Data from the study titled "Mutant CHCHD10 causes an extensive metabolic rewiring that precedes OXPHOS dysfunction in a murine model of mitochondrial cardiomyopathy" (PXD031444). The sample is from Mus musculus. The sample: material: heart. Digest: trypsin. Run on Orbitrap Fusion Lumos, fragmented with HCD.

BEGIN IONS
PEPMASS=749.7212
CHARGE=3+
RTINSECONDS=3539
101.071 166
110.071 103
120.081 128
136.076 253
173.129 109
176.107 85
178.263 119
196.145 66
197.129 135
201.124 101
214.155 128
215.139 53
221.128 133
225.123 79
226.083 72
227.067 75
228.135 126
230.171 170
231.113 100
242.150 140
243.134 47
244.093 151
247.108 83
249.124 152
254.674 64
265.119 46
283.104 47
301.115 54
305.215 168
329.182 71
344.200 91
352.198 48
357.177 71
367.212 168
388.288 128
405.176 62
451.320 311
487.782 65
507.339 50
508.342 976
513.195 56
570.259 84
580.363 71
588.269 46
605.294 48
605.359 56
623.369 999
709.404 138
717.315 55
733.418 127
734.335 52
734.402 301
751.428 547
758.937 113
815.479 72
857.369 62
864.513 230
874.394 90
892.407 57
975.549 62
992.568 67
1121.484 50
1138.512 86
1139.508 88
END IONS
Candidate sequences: {"FTIENEGTYTVQIQDGK[+304.2071]": 0.99}
Mods: a TMTpro tag on K17 | Chemical formula: C93[13C]7H156N22[15N]2O34 | Monoisotopic mass: 2246.1391 Da | Source protein: Myomesin 2 (Myom2, Q14BI5) | Protein positions: 1080-1096 | Precursor neutral mass: 2246.142 Da
Fragment annotation: immonium Q = 101.071; immonium F = 120.081; immonium Y = 136.076; internal TV-CO = 173.129; internal TI-H2O = 197.129; internal TV = 201.124; internal QI-CO = 214.155; internal TI = 215.139; a2 = 221.128; internal IE-H2O = 225.123; internal EN-H2O = 226.083; internal VQ = 228.135; b2-H2O = 231.113; internal QI = 242.150; internal IE = 243.134; internal EN = 244.093; internal TY-H2O = 247.108; b2 = 249.124; y2++ = 254.674; internal TY = 265.119; internal NEG-H2O = 283.104; internal NEG = 301.115; tag ion = 305.215; internal TVQ = 329.182; b3-H2O = 344.200; internal IEN = 357.177; y4-H2O++ = 367.212; y1 = 451.320; y6-H2O++ = 487.782; y2 = 508.342; b5-NH3 = 588.269; b5 = 605.294; y3-H2O = 605.359; y3 = 623.369; b6-NH3 = 717.315; y4-H2O = 733.418; b6 = 734.335; y4-NH3 = 734.402; y4 = 751.428; y5 = 864.513; b8-H2O = 874.394; b8 = 892.407; y6-NH3 = 975.549; y6 = 992.568; b10-H2O = 1138.512; b10-H2O isotope = 1139.508